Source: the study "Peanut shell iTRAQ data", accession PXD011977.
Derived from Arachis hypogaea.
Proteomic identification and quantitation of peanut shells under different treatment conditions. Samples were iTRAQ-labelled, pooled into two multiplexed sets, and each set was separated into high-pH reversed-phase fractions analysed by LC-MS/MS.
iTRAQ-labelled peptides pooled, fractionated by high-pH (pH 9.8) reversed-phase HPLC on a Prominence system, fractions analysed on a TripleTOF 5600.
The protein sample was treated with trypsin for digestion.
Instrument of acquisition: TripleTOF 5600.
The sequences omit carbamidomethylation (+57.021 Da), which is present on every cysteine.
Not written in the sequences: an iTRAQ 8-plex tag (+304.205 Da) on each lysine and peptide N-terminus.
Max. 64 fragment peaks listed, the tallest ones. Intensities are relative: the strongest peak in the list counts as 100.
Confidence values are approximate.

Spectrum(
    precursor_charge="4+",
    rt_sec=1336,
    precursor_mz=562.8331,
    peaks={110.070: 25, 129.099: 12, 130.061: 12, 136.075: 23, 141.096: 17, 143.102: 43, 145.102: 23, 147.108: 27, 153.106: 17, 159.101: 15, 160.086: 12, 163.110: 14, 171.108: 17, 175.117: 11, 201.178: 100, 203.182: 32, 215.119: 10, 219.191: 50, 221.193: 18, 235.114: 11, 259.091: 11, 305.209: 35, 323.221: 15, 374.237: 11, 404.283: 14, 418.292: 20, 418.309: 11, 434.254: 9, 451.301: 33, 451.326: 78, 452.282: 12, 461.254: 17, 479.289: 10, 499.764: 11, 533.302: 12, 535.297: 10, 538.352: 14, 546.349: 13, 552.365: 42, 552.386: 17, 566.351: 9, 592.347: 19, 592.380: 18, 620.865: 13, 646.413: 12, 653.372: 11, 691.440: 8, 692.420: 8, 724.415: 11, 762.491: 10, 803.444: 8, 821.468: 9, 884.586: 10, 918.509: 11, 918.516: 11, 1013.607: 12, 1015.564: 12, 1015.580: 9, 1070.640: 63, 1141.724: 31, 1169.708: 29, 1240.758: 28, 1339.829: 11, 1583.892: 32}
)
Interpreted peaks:
451.33 → y(1)
1070.64 → b(4)
552.37 → y(2)
1583.89 → b(9)
1141.72 → a(5)
1169.71 → b(5)
1240.76 → b(6)
1013.61 → b(3)
452.28 → b(1)
1339.83 → b(7)
884.59 → b(2)
Peptide call: FKEGVAVEDLTK (near certain, 99%)
Modifications: only the fixed ones
Monoisotopic mass: 2247.3243 Da
Precursor error: -9.3 ppm
Intensity explained: 27%
Protein match: Stress-response A/B barrel domain-containing protein (Ahy_A08g039458, A0A444Y7G3)
Residues: 12-23
Observed mass: 2247.303 Da
Probably mixed in: SSLVAEAVATPPPADSK (4+, m/z 562.82): y(2) 538.35, y(4) 724.42, y(5) 821.47, y(6) 918.52, y(7) 1015.58